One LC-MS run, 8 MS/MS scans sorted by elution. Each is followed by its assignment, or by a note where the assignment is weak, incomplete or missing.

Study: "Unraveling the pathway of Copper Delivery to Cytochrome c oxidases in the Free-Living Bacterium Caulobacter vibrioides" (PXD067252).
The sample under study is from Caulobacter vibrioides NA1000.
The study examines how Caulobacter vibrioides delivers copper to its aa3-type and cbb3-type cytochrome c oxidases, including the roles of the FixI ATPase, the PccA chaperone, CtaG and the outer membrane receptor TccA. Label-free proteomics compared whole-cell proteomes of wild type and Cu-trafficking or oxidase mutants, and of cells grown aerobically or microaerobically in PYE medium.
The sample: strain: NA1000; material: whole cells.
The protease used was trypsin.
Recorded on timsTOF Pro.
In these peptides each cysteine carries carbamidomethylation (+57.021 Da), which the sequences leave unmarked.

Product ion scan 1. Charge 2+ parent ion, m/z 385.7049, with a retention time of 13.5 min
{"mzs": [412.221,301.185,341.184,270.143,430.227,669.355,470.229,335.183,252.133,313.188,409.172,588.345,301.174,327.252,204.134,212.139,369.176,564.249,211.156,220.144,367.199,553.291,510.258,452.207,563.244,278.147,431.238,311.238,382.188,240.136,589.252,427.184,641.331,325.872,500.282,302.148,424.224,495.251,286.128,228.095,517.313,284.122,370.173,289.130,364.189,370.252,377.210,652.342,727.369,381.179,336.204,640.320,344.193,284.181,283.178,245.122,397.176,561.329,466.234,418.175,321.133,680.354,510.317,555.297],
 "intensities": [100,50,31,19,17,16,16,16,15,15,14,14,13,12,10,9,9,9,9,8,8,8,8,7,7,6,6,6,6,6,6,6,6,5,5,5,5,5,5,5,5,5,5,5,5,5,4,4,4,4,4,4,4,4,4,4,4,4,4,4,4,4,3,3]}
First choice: TGS[-18.0106]IEPGK (likely) / T[-18.0106]GSIEPGK (long shot) / TGSIE[-18.0106]PGK (long shot)
The fragments leave the site open.
Peak annotations (top candidate): 204.13 y2 | 228.10 b3 | 283.18 y3-18 | 284.12 int. EPG | 301.19 y3 | 313.19 a4 | 335.18 y7(2+) | 341.18 b4 | 369.18 int. GS[-18.0106]IE | 412.22 y4-18 | 430.23 y4 | 452.21 b5-18 | 470.23 b5 | 652.34 y7-17 | 669.36 y7

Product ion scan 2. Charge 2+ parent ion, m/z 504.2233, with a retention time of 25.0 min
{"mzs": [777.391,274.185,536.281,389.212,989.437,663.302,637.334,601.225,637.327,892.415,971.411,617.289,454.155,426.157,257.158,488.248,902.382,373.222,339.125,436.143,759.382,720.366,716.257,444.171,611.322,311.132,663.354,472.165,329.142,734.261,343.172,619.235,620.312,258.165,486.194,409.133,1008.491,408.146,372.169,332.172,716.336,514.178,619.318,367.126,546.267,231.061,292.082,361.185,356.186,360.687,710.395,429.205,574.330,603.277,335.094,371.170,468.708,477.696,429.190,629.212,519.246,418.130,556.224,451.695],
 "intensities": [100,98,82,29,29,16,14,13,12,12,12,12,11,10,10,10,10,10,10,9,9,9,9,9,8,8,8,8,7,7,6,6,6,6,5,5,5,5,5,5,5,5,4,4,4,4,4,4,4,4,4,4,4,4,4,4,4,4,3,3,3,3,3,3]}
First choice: DDGT[-18.0106]TFDVR (very likely)
Peak annotations: 231.06 b2 | 257.16 y2-17 | 274.19 y2 | 360.69 y6(2+) | 389.21 y3 | 444.17 a5 | 454.16 b5-18 | 472.17 b5 | 536.28 y4 | 601.23 b6-18 | 619.24 b6 | 619.32 y5-18 | 637.33 y5 | 716.26 b7-18 | 720.37 y6 | 734.26 b7 | 759.38 y7-18 | 777.39 y7 | 892.42 y8

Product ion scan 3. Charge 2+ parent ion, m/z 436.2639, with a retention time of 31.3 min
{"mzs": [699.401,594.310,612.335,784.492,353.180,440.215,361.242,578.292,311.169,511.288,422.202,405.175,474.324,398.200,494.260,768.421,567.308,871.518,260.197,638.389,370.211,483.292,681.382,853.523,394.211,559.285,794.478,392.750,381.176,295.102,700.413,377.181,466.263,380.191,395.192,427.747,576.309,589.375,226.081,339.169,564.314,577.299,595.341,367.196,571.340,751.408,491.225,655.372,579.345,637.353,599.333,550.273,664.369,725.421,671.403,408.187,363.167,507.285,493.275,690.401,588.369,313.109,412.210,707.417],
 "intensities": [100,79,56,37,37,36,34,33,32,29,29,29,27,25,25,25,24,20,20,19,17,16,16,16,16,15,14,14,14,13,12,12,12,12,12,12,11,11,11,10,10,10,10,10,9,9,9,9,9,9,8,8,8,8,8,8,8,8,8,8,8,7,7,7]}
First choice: SLT[-18.0106]NLTLK (likely) / S[-18.0106]LTNLTLK (long shot)
The fragments leave the site open.
Peak annotations (top candidate): 260.20 y2 | 311.17 int. LT[-18.0106]N | 361.24 y3 | 370.21 a4 | 380.19 b4-18 | 381.18 b4-17 | 392.75 y7(2+) | 398.20 b4 | 427.75 parent-17(2+) | 474.32 y4 | 483.29 a5 | 493.28 b5-18 | 494.26 b5-17 | 511.29 b5 | 571.34 y5-17 | 588.37 y5 | 612.34 b6 | 671.40 y6 | 707.42 b7-18 | 725.42 b7 | 784.49 y7 | 871.52 parent

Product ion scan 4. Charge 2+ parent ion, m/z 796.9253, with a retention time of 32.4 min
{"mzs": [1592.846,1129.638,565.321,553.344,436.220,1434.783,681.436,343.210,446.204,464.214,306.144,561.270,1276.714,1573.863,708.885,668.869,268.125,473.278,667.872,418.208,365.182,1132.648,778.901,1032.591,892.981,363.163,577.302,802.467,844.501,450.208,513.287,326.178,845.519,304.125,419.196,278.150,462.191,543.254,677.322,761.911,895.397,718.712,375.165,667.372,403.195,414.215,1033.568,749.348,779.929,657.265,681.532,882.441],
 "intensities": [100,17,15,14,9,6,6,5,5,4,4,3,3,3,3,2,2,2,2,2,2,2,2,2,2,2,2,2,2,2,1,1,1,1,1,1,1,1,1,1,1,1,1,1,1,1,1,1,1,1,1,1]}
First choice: ASTGFPSTYKPLPAR (near certain)
Peak annotations: 306.14 int. TGF | 326.18 y3-17 | 343.21 y3 | 403.20 int. TGFP | 436.22 a5 | 446.20 b5-18 | 464.21 b5 | 473.28 y8(2+) | 543.25 b6-18 | 553.34 y5 | 561.27 b6 | 565.32 y10(2+) | 577.30 int. PSTYK | 667.37 y12(2+) | 681.44 y6 | 708.89 y13-18(2+) | 749.35 b8 | 844.50 y7 | 1032.59 y9 | 1129.64 y10 | 1276.71 y11 | 1434.78 y13 | 1592.85 parent

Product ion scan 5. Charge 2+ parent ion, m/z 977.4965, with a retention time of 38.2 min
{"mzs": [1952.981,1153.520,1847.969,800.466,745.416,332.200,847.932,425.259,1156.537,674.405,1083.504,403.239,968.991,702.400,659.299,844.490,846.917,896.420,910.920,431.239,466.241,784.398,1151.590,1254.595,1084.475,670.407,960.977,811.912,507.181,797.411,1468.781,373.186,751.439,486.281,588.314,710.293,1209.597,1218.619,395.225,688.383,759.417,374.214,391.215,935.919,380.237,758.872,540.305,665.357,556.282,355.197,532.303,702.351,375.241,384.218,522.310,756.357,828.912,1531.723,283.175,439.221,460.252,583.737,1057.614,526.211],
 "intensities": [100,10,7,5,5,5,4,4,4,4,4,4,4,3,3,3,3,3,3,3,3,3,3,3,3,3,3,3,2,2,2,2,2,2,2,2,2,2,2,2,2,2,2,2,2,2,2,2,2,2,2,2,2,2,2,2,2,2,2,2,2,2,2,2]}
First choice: unassigned

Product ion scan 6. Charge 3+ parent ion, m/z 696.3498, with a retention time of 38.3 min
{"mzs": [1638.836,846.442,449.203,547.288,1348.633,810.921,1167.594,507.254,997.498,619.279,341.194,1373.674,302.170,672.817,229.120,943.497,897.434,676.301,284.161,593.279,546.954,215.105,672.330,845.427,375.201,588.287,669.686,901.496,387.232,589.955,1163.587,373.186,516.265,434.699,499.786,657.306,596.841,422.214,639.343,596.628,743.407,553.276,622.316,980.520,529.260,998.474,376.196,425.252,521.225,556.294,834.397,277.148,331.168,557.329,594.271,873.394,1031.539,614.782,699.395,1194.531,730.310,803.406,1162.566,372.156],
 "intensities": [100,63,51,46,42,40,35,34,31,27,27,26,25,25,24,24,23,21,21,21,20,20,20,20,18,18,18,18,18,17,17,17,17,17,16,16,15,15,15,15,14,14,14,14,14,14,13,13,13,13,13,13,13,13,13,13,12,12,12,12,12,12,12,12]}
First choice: STIM[+15.9949]PQFVGLTFGVHN[+0.9840]GHK (long shot)
Peak annotations: 284.16 b3-18 | 302.17 b3 | 341.19 y3 | 373.19 int. PQF | 375.20 int. QFV | 449.20 b4 | 593.28 y5 | 810.92 y15-18(2+) | 997.50 y9 | 1167.59 y11 | 1638.84 y15

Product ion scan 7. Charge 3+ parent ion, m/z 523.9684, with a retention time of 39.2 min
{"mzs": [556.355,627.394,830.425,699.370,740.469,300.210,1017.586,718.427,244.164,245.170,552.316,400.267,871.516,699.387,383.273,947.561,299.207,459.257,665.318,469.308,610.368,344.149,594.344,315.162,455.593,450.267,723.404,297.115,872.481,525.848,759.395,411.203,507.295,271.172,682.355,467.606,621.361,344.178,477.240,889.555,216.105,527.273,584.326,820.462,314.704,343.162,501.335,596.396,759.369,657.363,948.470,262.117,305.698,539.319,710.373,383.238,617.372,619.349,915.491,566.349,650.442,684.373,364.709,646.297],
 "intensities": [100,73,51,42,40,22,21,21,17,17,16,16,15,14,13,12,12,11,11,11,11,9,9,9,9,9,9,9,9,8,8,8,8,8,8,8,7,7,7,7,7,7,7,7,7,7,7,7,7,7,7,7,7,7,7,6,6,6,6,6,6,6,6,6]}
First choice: AVT[-18.0106]QGIFMLAGVKPR (likely)
Peak annotations: 383.24 y3-17 | 400.27 y3 | 552.32 b6 | 556.36 y5 | 566.35 y10(2+) | 610.37 y6-17 | 627.39 y6 | 682.36 b7-17 | 699.39 b7 | 740.47 y7 | 830.43 b8 | 871.52 y8

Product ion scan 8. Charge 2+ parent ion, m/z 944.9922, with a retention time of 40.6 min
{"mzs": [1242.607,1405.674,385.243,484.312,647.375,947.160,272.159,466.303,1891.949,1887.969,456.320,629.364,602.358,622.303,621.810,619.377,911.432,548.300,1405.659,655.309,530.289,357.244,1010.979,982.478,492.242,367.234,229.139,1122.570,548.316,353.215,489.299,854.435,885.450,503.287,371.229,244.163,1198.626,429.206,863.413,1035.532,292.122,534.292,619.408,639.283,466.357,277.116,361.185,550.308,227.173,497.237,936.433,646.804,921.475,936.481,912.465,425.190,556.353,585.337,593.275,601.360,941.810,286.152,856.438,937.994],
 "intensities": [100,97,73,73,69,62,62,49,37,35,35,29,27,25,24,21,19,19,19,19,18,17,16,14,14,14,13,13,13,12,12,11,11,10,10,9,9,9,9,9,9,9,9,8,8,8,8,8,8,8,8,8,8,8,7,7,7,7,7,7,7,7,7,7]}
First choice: GTLLVYPYAGYGSLTASR (very likely)
Peak annotations: 227.17 int. LL | 244.16 a3 | 272.16 b3 | 367.23 b4-18 | 385.24 b4 | 456.32 a5 | 466.30 b5-18 | 484.31 b5 | 530.29 y5-17 | 619.38 a6 | 621.81 y12(2+) | 629.36 b6-18 | 647.38 b6 | 854.44 y8 | 936.48 parent-17(2+) | 1198.63 b11 | 1242.61 y12 | 1405.67 y13